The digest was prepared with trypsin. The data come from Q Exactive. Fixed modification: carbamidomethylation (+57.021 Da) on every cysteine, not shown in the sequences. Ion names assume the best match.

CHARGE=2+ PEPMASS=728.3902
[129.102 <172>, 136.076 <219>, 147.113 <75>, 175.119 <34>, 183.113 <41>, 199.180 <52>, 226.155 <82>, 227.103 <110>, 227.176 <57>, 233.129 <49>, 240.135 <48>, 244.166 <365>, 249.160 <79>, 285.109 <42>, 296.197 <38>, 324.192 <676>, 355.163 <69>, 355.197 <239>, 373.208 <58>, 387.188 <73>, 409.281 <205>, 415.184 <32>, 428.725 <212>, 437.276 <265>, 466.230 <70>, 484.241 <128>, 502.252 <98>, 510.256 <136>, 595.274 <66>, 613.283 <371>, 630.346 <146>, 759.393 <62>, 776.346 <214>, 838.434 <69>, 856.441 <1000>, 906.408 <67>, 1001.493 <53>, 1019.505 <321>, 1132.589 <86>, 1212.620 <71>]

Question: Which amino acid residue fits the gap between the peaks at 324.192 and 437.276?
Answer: The two peaks differ by 113.084; this matches leucine or isoleucine (L/I), residue mass 113.084.

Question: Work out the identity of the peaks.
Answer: 147.113 y1 +K, 244.166 y2 +P, 373.208 y3 +E, 502.252 y4 +E, 630.346 y5 +K, 759.393 y6 +E, 856.441 y7 +P, 428.725 y7++, 1019.505 y8 +Y, 510.256 y8++, 1132.589 y9 +L, 324.192 b3 +[-17.0265]-QVL, 437.276 b4 +L, 1212.620 b10, 129.102 y1-H2O, 226.155 y2-H2O, 355.197 y3-H2O, 484.241 y4-H2O, 838.434 y7-H2O, 1001.493 y8-H2O, 183.113 a2, 296.197 a3, 409.281 a4, 199.180 internal LL-CO, 227.103 internal PE, 227.176 internal LL, 387.188 internal EKE, 613.283 internal PEKEE, 136.076 imm(Y)

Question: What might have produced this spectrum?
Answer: [-17.0265]-QVLLYPEKEEPK - 99%

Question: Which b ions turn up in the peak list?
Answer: b3, b4 and b10.